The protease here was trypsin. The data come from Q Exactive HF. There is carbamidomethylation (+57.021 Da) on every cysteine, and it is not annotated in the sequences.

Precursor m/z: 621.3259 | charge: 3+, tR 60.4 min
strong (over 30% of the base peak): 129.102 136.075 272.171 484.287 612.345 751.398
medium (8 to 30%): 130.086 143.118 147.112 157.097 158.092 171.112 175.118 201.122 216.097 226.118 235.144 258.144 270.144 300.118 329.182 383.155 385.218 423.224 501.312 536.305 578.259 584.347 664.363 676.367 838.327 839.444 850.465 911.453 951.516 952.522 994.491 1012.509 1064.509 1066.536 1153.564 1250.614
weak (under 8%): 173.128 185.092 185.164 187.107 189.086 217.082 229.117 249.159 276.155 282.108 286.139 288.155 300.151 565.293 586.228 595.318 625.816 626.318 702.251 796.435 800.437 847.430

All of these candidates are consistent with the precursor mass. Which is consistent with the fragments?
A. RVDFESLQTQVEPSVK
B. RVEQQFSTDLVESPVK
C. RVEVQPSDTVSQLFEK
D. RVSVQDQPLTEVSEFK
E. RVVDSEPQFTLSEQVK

RVEVQPSDTVSQLFEK (C). Totals of matched b and y ions: 2 for A, 2 for B, 18 for C, 2 for D and 3 for E.

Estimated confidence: 99%
Matched peaks: {"129.102": "y1-H2O", "130.086": "y1-NH3", "147.112": "y1", "157.097": "PS-CO internal", "173.128": "TV-CO internal", "185.092": "PS internal", "187.107": "VS internal", "189.086": "DT-CO internal", "201.122": "TV internal", "216.097": "SQ internal", "217.082": "DT internal", "226.118": "QP internal", "229.117": "VE internal", "258.144": "y2-H2O", "270.144": "TVS-H2O internal", "276.155": "y2", "282.108": "PSD-H2O internal", "288.155": "TVS internal", "300.118": "PSD internal", "329.182": "SQL internal", "385.218": "b3", "423.224": "y3", "484.287": "b4", "536.305": "y4", "584.347": "a5", "595.318": "b5-NH3", "612.345": "b5", "625.816": "y11++", "626.318": "y11++ iso1", "664.363": "y5", "751.398": "y6", "796.435": "b7", "850.465": "y7", "911.453": "b8", "951.516": "y8", "994.491": "b9-H2O", "1012.509": "b9", "1066.536": "y9", "1153.564": "y10", "1250.614": "y11"}